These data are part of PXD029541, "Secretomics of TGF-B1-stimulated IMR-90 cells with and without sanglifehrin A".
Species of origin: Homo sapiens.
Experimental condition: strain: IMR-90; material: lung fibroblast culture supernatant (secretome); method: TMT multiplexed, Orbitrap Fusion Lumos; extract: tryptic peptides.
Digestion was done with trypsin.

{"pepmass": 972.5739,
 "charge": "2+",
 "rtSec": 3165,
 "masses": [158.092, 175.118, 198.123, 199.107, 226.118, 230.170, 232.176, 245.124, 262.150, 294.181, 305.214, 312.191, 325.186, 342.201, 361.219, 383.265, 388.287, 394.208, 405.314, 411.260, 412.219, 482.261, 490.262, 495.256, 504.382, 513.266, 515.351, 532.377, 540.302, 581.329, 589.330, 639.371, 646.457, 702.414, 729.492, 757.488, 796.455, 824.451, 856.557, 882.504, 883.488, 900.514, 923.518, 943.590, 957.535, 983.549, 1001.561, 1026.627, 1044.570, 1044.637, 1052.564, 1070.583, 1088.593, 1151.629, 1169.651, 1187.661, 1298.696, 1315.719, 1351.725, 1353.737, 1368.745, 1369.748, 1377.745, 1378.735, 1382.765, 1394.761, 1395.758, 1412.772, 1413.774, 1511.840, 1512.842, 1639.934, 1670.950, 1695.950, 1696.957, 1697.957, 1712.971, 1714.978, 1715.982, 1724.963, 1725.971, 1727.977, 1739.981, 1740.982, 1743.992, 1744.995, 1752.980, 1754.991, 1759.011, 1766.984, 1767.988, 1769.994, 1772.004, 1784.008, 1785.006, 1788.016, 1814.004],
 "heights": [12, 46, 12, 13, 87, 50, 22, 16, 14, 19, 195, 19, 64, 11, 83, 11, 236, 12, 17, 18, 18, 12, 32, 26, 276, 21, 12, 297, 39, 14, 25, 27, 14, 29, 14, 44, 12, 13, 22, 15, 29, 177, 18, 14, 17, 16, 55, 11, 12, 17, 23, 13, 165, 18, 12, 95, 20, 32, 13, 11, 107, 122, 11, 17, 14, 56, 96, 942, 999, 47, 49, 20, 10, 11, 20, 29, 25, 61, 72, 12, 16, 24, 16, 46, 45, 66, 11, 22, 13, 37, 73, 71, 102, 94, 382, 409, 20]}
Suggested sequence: [+304.2071]-KVPQVSTPTLVEVSR - 0.75; or K[+304.2071]VPQVSTPTLVEVSR - 0.25
The fragments leave the site open.
Labelled peaks, assuming the first: y1-NH3 158.09, y1 175.12, int. PQ-CO 198.12, int. TP 199.11, int. PQ 226.12, y2-NH3 245.12, y2 262.15, int. PTL-H2O 294.18, tag ion 305.21, int. PTL 312.19, int. VPQ 325.19, int. LVE 342.20, y3 361.22, a1 405.31, int. PTLV 411.26, int. PQVS 412.22, y4 490.26, a2 504.38, int. PQVST 513.27, b2-NH3 515.35, b2 532.38, int. PTLVE 540.30, y5 589.33, int. PTLVEV 639.37, y6 702.41, a4 729.49, b4 757.49, b5 856.56, y8-H2O 882.50, y8-NH3 883.49, y8 900.51, b6 943.59, y9-H2O 983.55, y9 1001.56, b7-H2O 1026.63, b7 1044.64, y10-H2O 1070.58, y10 1088.59, y11-H2O 1169.65, y11 1187.66, y12-NH3 1298.70, y12 1315.72, y13-H2O 1394.76, y13-NH3 1395.76, y13 1412.77, y13 13C 1413.77, y14 1511.84, y14 13C 1512.84